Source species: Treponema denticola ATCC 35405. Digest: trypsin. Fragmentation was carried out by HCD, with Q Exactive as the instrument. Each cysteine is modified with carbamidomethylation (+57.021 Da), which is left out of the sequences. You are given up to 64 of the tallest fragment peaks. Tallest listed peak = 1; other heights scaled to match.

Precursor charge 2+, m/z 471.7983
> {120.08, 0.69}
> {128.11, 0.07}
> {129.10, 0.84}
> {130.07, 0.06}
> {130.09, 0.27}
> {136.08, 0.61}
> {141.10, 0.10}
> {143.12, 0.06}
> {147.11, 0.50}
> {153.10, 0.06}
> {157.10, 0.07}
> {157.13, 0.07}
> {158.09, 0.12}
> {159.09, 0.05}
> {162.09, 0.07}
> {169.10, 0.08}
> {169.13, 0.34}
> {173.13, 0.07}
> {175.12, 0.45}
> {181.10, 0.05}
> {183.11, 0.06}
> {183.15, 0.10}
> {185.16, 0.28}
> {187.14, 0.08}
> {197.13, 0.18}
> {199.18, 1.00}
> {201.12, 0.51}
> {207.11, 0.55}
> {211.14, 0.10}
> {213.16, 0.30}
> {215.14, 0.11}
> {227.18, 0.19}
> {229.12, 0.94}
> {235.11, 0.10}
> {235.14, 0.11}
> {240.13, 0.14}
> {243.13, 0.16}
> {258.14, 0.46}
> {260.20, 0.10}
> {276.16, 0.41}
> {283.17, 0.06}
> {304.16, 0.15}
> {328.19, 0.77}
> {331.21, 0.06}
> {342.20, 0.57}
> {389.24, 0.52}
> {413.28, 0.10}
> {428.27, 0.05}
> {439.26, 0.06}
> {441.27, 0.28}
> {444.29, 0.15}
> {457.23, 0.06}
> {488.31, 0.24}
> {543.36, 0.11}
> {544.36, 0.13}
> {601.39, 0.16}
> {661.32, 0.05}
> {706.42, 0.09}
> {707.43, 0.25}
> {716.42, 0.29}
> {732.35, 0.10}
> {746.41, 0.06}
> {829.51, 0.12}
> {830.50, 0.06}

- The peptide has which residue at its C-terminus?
  Lysine (K)

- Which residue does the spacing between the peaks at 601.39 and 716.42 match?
  The peaks are 115.03 apart, matching aspartate (D) with residue mass 115.03.

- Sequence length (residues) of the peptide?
  It has 8 residues.

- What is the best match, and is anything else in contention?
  {"ILDIVIEK": 0.99}

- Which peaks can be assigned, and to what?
  y1-H2O+ 129.10, y1-NH3+ 130.09, y1+ 147.11, a2+ 199.18, b2+ 227.18, y2-H2O+ 258.14, y2+ 276.16, int. DIV 328.19, b3+ 342.20, y3+ 389.24, int. LDIV 441.27, y4+ 488.31, y5+ 601.39, y6+ 716.42
Looks chimeric with: SFYVLGVR (2+, m/z 470.77): y1+ 175.12, y3+ 331.21, y4+ 444.29, y5+ 543.36, y6+ 706.42